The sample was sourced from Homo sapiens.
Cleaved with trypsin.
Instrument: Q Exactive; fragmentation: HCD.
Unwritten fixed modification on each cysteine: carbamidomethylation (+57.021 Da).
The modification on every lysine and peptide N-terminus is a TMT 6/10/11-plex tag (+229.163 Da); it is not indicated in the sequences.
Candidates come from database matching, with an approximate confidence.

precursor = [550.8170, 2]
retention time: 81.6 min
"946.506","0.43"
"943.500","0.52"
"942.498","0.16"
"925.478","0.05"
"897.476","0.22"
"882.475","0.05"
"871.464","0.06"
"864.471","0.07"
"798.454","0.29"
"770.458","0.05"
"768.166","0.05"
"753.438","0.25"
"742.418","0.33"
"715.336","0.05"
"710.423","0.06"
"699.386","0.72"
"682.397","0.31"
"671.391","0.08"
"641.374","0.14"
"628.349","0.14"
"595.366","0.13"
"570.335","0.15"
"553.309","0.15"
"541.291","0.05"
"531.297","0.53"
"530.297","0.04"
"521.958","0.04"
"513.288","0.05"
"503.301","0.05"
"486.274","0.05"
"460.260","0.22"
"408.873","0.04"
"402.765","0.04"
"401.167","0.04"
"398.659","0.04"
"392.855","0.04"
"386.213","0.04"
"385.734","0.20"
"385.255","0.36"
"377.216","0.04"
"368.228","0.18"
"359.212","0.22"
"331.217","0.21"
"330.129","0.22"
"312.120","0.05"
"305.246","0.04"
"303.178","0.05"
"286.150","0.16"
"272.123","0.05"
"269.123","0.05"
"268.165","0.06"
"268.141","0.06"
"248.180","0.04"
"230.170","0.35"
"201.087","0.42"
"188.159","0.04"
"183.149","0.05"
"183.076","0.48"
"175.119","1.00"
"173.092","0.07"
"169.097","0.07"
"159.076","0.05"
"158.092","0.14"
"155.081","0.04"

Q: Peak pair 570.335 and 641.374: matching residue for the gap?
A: The peaks are 71.039 apart, matching alanine (A) with residue mass 71.037.

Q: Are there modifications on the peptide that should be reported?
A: No, none.

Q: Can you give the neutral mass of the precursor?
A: First m/z − 1.00728, then × 2: 1099.619 Da.

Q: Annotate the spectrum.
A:
175.119,y1 +R
303.178,y2 +Q
570.335,y5 +PAV
641.374,y6 +A
742.418,y7 +T
359.212,b1 +E
460.260,b2 +T
531.297,b3 +A
628.349,b4 +P
699.386,b5 +A
798.454,b6 +V
158.092,y1-NH3
286.150,y2-NH3
553.309,y5-NH3
513.288,b3-H2O
331.217,a1
503.301,a3
671.391,a5
770.458,a6
155.081,TA-H2O internal
169.097,AP internal
173.092,TA internal
268.165,PAV internal
230.170,intact tag

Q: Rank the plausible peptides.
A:
#1 ETAPAVQR: 0.99

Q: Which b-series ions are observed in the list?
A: b1, b2, b3, b4, b5 and b6.

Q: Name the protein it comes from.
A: MYND-type zinc finger-containing chromatin reader ZMYND8 (ZMYND8, Q9ULU4), residues 809 to 816.

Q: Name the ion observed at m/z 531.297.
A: Ion b3 is the peak at m/z 531.297: the first 3 residues (ETA), charge 1+.